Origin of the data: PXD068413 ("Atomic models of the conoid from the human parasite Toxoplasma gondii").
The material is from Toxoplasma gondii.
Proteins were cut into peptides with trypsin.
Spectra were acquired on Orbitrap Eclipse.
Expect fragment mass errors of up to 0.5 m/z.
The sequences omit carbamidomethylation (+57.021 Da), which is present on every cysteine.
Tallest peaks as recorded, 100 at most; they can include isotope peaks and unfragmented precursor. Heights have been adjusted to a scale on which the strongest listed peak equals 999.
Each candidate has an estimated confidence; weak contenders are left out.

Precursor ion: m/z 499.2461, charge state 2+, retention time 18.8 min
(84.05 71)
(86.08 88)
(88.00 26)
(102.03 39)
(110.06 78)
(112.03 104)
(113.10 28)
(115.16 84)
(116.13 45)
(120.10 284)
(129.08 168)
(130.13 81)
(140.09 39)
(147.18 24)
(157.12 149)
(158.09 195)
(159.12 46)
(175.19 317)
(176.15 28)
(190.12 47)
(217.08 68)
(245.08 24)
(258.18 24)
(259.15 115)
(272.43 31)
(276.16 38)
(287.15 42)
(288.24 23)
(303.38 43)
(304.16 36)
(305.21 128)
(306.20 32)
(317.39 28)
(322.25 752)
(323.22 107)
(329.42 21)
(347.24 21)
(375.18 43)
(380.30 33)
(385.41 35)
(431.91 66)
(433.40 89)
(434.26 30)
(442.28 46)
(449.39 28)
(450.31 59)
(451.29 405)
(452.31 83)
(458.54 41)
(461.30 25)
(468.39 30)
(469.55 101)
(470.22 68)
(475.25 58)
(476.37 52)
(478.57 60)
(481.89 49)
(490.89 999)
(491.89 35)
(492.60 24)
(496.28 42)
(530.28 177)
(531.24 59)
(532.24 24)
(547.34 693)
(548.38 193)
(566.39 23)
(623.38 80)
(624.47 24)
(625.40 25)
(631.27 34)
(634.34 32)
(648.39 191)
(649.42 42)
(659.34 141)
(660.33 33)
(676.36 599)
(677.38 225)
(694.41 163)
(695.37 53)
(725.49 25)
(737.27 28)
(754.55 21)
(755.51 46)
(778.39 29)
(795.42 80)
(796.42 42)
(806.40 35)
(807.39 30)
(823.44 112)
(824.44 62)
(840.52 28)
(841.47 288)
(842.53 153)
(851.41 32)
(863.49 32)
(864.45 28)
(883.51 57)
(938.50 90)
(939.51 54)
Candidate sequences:
1. RFAGDEFR - near certain, 99%
Explained intensity: 56%; Bonds covered: 7 of 7; From protein: Uncharacterized protein (TGME49_274120, S8GJQ7); Residues: 560-567; Species: Toxoplasma gondii; Observed mass: 996.478 Da
Assignments:
* 175.19 = y1
* 322.25 = y2
* 451.29 = y3
* 566.39 = y4
* 623.38 = y5
* 694.41 = y6
* 841.47 = y7
* 375.18 = b3
* 547.34 = b5
* 676.36 = b6
* 823.44 = b7
* 157.12 = y1-18
* 158.09 = y1-17
* 305.21 = y2-17
* 287.15 = b2-17
* 530.28 = b5-17
* 659.34 = b6-17
* 806.40 = b7-17
* 129.08 = a1
* 276.16 = a2
* 347.24 = a3
* 648.39 = a6
* 120.10 = imm F
* 452.31 = y3 isotope
* 531.24 = b5-17 isotope
* 548.38 = b5 isotope
* 624.47 = y5 isotope
* 660.33 = b6-17 isotope
* 695.37 = y6 isotope
* 842.53 = y7 isotope